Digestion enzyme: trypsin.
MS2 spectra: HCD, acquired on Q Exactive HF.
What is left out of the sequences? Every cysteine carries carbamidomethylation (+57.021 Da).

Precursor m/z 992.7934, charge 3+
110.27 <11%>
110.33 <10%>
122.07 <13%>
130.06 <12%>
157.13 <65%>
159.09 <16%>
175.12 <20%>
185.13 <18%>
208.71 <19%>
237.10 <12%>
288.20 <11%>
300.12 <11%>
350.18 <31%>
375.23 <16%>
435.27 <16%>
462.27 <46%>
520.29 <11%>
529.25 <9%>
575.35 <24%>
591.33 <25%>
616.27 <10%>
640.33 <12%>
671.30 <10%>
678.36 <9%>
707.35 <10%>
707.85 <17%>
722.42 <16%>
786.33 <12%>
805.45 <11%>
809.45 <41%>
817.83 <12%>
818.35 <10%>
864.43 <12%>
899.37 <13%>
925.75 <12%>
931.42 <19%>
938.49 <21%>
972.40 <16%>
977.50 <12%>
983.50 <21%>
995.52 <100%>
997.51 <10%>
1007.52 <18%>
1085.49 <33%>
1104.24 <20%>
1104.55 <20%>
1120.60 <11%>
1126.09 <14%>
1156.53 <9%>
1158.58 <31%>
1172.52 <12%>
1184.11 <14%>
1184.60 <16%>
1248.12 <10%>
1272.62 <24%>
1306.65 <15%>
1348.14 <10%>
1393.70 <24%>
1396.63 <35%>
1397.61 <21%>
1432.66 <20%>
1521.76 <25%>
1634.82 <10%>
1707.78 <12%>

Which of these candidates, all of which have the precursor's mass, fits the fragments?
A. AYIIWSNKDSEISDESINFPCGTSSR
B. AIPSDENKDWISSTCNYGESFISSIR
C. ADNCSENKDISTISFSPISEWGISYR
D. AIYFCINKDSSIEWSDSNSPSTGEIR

Option B: AIPSDENKDWISSTCNYGESFISSIR. Series b and y, matched ions: 1 for A, 16 for B, 1 for C and 4 for D.

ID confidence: 0.99
Annotation:
| m/z | ion |
|---|---|
| 995.52 | y9 |
| 157.13 | a2 |
| 462.27 | y4 |
| 809.45 | y7 |
| 1396.63 | y24 2+ |
| 1158.58 | y10 |
| 1272.62 | y11 |
| 575.35 | y5 |
| 938.49 | y8 |
| 1432.66 | y12 |
| 175.12 | y1 |
| 931.42 | y24 3+ |
| 185.13 | b2 |
| 159.09 | imm(W) |
| 722.42 | y6 |
| 375.23 | y3 |
| 977.50 | y9-H2O |
| 1707.78 | y15 |
| 288.20 | y2 |
| 300.12 | internal-PSD |
| 671.30 | internal-PSDENK |
| 1156.53 | b10 |